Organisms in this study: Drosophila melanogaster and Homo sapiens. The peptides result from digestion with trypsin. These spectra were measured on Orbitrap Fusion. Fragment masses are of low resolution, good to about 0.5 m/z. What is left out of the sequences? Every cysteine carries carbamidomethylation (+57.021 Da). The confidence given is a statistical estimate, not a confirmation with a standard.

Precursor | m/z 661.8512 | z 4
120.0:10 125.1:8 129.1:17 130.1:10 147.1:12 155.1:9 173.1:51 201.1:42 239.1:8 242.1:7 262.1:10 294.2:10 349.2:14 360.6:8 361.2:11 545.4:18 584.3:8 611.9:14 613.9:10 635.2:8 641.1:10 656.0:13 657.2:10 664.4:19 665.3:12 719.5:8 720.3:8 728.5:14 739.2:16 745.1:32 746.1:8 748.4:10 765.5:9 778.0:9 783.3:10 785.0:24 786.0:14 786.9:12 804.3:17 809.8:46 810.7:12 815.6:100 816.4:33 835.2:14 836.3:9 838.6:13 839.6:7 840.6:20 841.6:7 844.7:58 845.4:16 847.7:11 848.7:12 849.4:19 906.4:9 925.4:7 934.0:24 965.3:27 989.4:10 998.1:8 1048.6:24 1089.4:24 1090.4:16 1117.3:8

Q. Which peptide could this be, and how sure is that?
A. LSPNHTQGLQLQTHPNVDKELFK
Assignment confidence: 0.99

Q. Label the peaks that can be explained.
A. 147.1 y1, 294.2 y2, 1089.4 y9, 545.4 y9 2+, 613.9 y10 2+, 728.5 y12 2+, 785.0 y13 2+, 849.4 y14 2+, 998.1 y17 2+, 1048.6 y18 2+, 1117.3 y19 2+, 745.1 y19 3+, 783.3 y20 3+, 815.6 y21 3+, 844.7 y22 3+, 201.1 b2, 835.2 b8, 129.1 y1-H2O, 719.5 y12-H2O 2+, 173.1 a2, 664.4 y5 or y11 2+, 120.0 F immonium, 836.3 b8 M+1, 1090.4 y9 M+1

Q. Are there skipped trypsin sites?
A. 1 missed, following K19.

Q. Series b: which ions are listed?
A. b2 and b8.